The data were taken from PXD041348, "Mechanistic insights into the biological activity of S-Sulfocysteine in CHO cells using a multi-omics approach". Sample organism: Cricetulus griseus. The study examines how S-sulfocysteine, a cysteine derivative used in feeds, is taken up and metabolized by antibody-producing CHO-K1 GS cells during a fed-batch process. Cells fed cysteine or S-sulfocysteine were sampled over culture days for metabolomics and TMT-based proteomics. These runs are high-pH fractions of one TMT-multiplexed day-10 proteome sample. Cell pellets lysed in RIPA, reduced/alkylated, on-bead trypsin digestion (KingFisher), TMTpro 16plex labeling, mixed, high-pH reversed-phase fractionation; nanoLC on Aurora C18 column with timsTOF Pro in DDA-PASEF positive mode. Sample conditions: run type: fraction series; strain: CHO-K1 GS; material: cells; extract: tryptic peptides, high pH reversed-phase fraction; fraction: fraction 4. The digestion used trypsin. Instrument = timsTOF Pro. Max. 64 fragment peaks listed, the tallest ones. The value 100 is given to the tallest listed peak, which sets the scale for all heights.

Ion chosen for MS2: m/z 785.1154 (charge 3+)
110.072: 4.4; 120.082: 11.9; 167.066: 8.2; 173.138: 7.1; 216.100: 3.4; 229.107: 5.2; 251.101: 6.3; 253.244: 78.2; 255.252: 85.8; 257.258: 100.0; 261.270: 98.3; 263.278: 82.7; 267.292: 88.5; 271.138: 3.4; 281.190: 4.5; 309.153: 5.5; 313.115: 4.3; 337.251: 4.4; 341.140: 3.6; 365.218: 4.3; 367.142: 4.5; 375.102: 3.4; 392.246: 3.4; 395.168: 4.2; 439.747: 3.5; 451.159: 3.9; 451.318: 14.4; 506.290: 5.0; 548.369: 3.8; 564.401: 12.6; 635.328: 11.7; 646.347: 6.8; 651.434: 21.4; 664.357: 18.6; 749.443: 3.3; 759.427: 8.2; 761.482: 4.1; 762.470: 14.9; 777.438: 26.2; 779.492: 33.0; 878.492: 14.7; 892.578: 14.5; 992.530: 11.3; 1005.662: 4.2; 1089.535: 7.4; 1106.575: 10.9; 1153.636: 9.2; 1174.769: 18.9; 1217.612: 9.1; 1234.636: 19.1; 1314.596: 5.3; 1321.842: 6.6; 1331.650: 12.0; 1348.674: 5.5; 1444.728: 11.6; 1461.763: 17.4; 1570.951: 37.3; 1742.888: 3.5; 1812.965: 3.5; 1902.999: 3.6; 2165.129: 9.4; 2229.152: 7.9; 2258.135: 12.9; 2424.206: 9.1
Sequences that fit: {"(+304.21)-SNASLTNNQNLIQSLK(+304.21)": 0.99}
Precursor mass error: -0.6 ppm
Bond coverage: 14 of 15
Neutral mass: 2352.324 Da
Marked peaks: 392.246 -> b1, 451.318 -> y1, 506.290 -> b2, 564.401 -> y2, 646.347 -> b4-H2O, 651.434 -> y3, 664.357 -> b4, 749.443 -> a5, 759.427 -> b5-H2O, 761.482 -> y4-H2O, 762.470 -> y4-NH3, 777.438 -> b5, 779.492 -> y4, 878.492 -> b6, 892.578 -> y5, 992.530 -> b7, 1005.662 -> y6, 1106.575 -> b8, 1217.612 -> b9-NH3, 1234.636 -> b9, 1331.650 -> b10-NH3, 1348.674 -> b10, 1444.728 -> b11-NH3, 1461.763 -> b11, 1902.999 -> b15